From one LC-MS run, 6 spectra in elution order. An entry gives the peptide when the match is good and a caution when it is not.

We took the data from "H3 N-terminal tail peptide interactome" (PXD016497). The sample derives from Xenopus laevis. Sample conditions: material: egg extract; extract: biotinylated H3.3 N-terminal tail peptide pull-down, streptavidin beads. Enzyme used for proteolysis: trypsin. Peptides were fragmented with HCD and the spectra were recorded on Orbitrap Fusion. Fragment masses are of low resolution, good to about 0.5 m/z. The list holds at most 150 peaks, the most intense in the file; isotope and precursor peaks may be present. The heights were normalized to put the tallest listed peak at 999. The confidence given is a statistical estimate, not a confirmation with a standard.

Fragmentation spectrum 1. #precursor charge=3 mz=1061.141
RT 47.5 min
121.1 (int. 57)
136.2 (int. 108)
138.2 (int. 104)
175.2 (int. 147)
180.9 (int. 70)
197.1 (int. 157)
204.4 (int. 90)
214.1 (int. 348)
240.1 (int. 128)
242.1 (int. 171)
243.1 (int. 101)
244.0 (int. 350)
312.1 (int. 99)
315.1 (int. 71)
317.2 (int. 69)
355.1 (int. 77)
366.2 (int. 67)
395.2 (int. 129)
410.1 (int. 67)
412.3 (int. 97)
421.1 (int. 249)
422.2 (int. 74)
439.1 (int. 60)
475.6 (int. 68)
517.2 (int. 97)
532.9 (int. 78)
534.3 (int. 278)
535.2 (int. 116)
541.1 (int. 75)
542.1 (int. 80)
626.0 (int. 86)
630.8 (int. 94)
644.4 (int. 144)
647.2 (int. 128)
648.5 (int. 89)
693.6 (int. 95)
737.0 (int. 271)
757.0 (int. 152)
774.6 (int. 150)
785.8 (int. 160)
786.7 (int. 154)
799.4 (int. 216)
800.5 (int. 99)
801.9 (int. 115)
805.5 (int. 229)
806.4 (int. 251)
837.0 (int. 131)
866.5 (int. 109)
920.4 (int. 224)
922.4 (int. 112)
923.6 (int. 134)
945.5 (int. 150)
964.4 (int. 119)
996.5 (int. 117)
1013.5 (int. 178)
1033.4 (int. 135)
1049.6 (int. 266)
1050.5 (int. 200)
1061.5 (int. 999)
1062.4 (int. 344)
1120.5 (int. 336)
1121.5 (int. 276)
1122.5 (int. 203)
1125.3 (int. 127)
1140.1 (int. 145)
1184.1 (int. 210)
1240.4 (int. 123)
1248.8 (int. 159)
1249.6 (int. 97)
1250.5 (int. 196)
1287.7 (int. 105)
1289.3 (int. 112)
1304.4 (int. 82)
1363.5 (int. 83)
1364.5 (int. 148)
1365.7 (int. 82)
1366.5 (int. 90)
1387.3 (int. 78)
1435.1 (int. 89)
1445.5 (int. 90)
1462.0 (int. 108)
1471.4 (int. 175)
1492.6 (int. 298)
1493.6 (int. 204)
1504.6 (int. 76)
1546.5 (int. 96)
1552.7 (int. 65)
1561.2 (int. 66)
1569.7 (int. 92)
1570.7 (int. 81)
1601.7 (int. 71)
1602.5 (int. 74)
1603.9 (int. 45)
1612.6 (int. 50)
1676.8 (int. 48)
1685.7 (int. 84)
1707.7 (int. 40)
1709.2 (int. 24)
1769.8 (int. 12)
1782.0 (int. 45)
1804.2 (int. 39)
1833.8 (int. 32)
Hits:
1) QLSTEQESKSEQDQAENEAEDSAILMDR: probable, 90%
Peak identities:
- 214.1: a2
- 1120.5: y10
- 1492.6: y13
- 534.3: y4
- 1121.5: y10 iso1
- 1049.6: y9
- 421.1: y3
- 805.5: y7
- 920.4: y8
- 1493.6: y13 iso1
- 1050.5: y9 iso1
- 1013.5: b9-H2O
- 242.1: b2
- 175.2: y1
- 1140.1: y20^2
- 647.2: y5
- 535.2: y4 iso1
- 312.1: b3-NH3
- 517.2: y4-NH3
- 412.3: b4-H2O
- 1363.5: y12
- 542.1: b5-NH3
- 1504.6: b27^2
- 541.1: b5-H2O
- 422.2: y3 iso1

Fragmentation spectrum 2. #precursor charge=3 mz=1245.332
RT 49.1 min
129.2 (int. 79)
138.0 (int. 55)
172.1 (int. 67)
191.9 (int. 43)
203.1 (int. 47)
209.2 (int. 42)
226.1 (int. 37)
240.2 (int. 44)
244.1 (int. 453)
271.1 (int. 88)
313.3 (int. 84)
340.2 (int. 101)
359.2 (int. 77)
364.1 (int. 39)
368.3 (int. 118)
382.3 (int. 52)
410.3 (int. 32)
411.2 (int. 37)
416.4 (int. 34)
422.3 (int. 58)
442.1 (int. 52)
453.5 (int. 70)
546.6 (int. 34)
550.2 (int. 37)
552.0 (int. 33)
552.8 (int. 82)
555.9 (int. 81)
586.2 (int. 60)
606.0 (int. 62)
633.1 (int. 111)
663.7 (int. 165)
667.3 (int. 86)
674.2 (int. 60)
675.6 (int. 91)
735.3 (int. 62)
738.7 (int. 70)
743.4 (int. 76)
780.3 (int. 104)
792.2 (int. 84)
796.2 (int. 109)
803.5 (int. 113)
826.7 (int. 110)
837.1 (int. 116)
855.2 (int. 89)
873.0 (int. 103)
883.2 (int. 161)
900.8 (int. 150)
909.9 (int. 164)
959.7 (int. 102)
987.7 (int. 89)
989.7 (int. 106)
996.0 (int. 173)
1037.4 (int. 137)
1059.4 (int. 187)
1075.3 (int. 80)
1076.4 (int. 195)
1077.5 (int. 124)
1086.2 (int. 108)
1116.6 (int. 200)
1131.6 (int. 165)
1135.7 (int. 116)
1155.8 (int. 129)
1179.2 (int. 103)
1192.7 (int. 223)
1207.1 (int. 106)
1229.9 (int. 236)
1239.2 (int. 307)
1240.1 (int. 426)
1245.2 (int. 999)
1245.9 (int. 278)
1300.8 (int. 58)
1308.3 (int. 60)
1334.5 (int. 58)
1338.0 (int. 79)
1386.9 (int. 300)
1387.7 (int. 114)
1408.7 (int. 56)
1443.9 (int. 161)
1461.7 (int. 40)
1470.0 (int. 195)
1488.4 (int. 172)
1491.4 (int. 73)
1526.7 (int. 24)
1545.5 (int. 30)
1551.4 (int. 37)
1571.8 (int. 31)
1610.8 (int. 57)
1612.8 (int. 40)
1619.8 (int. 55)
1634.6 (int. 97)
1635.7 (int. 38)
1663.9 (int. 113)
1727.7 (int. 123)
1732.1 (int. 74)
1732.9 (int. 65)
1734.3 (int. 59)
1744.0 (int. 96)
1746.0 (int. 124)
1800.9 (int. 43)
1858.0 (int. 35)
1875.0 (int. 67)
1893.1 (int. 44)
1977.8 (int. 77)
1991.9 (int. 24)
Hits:
1) QAAPAAPLKNPPASASSIAPQTWQGSAPNKPAAQ(deam)AIPK: outside chance, 35%
2) QAAPAAPLKNPPASASSIAPQTWQGSAPN(deam)KPAAQAIPK: outside chance, 20%
3) QAAPAAPLKNPPASASSIAPQ(deam)TWQGSAPNKPAAQAIPK: outside chance, 20%
4) other: outside chance, 25%
Peak identities under the best match:
- 244.1: y2
- 1239.2: precursor-H2O^3
- 1386.9: y28^2
- 1192.7: b24^2
- 1470.0: b30^2
- 1059.4: b11
- 996.0: y19^2
- 1131.6: y22^2
- 1443.9: y29^2
- 1746.0: b36^2
- 368.3: b4
- 837.1: b18^2
- 1135.7: y11
- 1179.2: y36^3
- 340.2: y3-NH3 or a4
- 1744.0: b19
- 271.1: b3
- 172.1: a2
- 422.3: b5-NH3
- 1612.8: y32^2
- 226.1: y2-H2O
- 410.3: y4-H2O

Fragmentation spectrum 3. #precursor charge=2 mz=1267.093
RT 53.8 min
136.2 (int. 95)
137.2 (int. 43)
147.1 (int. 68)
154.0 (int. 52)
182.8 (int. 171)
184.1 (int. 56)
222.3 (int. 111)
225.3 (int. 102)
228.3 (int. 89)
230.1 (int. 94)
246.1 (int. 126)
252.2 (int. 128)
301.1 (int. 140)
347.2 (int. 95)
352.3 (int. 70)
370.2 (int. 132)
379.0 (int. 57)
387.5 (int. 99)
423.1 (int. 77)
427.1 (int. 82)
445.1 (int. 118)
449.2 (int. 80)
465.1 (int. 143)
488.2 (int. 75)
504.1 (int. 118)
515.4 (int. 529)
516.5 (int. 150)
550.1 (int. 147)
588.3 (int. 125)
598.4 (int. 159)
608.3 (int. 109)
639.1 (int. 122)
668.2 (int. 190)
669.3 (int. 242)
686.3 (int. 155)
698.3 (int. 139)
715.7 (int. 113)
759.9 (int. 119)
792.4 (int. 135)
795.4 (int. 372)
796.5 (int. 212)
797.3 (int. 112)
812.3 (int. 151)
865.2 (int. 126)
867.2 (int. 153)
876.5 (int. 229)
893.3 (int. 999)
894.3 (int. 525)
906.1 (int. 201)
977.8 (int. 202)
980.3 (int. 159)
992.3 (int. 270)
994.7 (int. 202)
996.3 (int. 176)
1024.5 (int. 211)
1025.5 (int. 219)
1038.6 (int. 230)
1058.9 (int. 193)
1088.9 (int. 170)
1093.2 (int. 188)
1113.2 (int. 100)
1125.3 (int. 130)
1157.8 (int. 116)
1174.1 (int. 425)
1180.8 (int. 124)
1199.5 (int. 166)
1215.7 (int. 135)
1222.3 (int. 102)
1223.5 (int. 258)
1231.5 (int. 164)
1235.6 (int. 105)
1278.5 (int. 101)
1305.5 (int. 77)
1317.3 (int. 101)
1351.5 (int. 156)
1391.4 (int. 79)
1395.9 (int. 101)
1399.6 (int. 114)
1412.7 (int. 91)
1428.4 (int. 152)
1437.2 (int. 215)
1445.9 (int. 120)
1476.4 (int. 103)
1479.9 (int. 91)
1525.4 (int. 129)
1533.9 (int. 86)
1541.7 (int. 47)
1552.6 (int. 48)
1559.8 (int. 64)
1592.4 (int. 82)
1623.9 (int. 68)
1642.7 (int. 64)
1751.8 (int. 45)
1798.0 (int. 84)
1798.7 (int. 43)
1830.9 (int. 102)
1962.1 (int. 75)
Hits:
1) IQQSDNPTGEQITEVPNS(ph)PATVK: secure, 98%
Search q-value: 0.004
Peak identities:
- 893.3: y8
- 515.4: y5
- 894.3: y8 iso1
- 795.4: y8-H3PO4
- 992.3: y9
- 669.3: b6-NH3
- 668.2: b6-H2O
- 686.3: b6
- 867.2: b8-NH3 or y16-H2O^2
- 516.5: y5 iso1
- 698.3: y7-H3PO4
- 370.2: b3
- 246.1: y2
- 225.3: b2-NH3
- 1830.9: y17-NH3
- 1222.3: y11
- 347.2: y3
- 1412.7: b13
- 228.3: y2-H2O
- 1962.1: y18
- 352.3: b3-H2O
- 147.1: y1
- 1623.9: b15-NH3
- 1541.7: b14

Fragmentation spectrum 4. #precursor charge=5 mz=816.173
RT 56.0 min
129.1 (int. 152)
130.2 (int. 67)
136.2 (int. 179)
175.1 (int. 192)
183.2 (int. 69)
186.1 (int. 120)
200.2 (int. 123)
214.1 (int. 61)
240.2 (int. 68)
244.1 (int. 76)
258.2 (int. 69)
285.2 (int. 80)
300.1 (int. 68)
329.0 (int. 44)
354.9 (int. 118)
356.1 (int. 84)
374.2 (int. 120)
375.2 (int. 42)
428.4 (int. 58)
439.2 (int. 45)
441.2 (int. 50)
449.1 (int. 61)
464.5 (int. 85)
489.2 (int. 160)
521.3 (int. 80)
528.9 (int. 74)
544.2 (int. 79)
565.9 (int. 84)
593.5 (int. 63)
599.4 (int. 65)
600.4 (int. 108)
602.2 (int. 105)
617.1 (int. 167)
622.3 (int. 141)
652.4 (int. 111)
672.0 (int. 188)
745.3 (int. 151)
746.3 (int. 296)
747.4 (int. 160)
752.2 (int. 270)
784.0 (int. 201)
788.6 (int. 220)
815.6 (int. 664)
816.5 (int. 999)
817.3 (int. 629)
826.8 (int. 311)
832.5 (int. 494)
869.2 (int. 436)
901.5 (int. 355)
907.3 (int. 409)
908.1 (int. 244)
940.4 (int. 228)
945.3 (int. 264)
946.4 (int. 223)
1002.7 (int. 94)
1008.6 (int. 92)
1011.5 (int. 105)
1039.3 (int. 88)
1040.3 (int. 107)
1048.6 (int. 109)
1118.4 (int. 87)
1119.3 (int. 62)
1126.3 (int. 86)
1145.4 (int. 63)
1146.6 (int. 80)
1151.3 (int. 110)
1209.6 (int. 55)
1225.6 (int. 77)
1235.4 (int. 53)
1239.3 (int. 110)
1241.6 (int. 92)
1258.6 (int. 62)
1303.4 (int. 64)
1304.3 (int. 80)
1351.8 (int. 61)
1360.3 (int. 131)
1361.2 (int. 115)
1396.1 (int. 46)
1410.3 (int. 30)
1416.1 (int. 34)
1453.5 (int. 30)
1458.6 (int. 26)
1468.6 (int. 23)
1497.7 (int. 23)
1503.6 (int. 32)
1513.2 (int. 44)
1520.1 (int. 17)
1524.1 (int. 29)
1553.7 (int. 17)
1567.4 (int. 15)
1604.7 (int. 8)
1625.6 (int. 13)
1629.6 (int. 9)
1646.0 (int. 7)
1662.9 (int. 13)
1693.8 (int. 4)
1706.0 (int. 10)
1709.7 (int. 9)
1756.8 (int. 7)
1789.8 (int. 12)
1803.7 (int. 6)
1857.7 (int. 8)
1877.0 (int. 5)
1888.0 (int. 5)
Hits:
1) SDTSGHFERLLVSMCQGNRDENQNVNAQQAEQDAQR with an M+1 precursor: probable, 85%
2) other: outside chance, 15%
Protein's organism: Xenopus laevis
Peak identities:
- 832.5: b15^2
- 869.2: b23^3
- 907.3: b24^3
- 746.3: y6
- 945.3: y8
- 940.4: b25^3
- 788.6: b21^3
- 175.1: y1
- 672.0: b12^2
- 617.1: y5
- 489.2: y4
- 747.4: y6 iso1
- 745.3: b20^3
- 622.3: b11^2
- 1360.3: b24^2
- 374.2: y3
- 1239.3: b22^2
- 1048.6: y18-H2O^2
- 565.9: b10^2
- 1225.6: b11-H2O
- 1303.4: b23^2
- 375.2: y3 iso1
- 1453.5: y13-H2O

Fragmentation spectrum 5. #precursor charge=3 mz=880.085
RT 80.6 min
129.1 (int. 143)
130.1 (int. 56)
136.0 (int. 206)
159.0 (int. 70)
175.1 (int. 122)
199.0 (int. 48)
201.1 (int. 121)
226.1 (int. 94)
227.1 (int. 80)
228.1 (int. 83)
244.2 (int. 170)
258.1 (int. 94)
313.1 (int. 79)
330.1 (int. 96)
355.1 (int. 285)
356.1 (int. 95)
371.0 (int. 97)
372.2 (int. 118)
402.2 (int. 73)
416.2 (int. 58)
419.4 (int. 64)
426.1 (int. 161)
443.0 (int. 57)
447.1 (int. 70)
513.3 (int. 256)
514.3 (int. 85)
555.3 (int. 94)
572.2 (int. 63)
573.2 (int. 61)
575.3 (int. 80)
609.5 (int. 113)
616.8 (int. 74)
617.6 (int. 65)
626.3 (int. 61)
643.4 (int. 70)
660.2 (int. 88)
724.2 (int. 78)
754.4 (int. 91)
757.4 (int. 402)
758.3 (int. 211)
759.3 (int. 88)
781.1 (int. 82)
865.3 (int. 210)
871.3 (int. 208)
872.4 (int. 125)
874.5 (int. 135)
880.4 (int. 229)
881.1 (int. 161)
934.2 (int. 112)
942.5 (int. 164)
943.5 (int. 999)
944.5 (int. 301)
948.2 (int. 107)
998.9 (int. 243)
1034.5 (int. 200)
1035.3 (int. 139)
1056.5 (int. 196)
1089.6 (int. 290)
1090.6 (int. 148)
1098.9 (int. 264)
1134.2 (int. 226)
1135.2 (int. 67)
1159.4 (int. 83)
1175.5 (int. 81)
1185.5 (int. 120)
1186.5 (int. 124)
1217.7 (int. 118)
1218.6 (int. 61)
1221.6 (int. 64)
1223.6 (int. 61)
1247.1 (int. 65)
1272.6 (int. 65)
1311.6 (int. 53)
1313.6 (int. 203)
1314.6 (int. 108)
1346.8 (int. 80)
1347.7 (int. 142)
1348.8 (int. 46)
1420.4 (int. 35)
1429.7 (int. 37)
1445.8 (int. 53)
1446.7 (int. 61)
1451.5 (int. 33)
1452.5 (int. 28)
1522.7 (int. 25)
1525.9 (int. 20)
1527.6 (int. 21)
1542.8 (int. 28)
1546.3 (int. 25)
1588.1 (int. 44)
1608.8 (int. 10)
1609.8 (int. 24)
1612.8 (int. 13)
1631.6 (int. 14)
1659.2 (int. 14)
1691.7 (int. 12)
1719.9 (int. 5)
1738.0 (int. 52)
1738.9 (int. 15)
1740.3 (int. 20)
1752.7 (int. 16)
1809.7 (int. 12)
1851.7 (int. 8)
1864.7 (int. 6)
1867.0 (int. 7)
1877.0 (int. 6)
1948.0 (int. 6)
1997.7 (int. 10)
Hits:
1) QN(deam)QAEAEEEYVEKFANPFPAAVR: probable, 95%
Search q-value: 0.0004
Peak identities:
- 757.4: y7
- 1089.6: y10
- 355.1: b3-NH3
- 1098.9: y19^2
- 513.3: y5
- 998.9: y17^2
- 1134.2: y20^2
- 758.3: y7 iso1
- 871.3: y8
- 136.0: imm Y
- 1034.5: y18^2
- 244.2: b2
- 942.5: y9
- 426.1: b4-NH3
- 1090.6: y10 iso1
- 872.4: y8 iso1
- 175.1: y1
- 372.2: b3
- 1217.7: y11
- 609.5: y11^2
- 934.2: y16^2
- 356.1: b3-NH3 iso1
- 555.3: b5-NH3
- 226.1: b2-H2O
- 754.4: b7-H2O
- 660.2: y6
- 514.3: y5 iso1
- 1175.5: b10-H2O
- 1346.8: y12
- 572.2: b5
- 626.3: b6-NH3
- 1223.6: b22-H2O^2
- 1218.6: y11 iso1
- 416.2: y4
- 443.0: b4
- 1445.8: y13
- 1738.0: y15
- 1738.9: y15 iso1
- 1608.8: y14
- 1867.0: y16

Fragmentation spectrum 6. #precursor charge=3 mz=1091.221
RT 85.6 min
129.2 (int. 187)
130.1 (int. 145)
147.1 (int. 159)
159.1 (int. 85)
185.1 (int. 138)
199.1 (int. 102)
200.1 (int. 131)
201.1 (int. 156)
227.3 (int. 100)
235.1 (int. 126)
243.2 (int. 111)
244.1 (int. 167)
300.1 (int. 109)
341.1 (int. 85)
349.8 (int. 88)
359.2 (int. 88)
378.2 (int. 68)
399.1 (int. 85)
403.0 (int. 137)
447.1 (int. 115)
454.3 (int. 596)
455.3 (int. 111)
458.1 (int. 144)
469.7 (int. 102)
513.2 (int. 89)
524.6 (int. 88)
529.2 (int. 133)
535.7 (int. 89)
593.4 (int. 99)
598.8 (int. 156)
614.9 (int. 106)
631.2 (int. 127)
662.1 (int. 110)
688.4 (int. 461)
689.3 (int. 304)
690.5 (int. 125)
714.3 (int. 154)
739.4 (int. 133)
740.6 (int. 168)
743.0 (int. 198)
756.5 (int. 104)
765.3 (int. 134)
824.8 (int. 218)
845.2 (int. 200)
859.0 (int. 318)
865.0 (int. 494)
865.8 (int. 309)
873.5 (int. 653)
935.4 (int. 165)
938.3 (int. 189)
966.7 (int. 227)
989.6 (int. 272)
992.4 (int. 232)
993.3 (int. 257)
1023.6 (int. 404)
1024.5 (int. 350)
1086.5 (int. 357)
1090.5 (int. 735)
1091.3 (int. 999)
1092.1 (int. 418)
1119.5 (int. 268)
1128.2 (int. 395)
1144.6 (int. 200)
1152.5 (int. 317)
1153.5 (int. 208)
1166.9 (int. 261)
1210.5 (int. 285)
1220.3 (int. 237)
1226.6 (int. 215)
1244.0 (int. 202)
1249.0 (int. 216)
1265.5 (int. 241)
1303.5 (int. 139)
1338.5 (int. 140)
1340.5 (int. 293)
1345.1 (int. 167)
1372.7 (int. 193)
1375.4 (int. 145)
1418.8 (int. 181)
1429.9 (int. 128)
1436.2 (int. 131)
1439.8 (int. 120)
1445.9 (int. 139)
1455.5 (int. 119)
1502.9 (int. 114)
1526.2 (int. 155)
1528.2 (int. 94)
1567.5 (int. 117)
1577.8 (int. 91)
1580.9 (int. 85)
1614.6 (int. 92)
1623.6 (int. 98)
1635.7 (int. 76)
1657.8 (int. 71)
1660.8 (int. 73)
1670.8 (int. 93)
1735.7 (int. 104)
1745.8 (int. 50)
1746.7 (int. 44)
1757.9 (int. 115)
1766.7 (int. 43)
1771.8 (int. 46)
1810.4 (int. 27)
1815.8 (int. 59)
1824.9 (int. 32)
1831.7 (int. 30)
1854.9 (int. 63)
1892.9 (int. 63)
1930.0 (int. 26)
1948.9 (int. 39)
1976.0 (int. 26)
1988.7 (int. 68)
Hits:
1) ILRQVENIDDFTADDFLIEGYDPHPPIK with an M+1 precursor: secure, 99%
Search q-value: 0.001 | Protein's organism: Xenopus laevis
Peak identities:
- 873.5: b15^2
- 454.3: y4
- 688.4: y6
- 1023.6: y9
- 1152.5: y10
- 1340.5: b23^2
- 1265.5: y11
- 966.7: b8 or y8
- 1153.5: y10 iso1
- 129.2: y1-H2O
- 147.1: y1
- 598.8: b10^2
- 739.4: b6
- 455.3: y4 iso1
- 243.2: y2-NH3
- 199.1: a2
- 227.3: b2
- 593.4: b5-NH3
- 1892.9: b16
- 1745.8: b15
- 1746.7: b15 iso1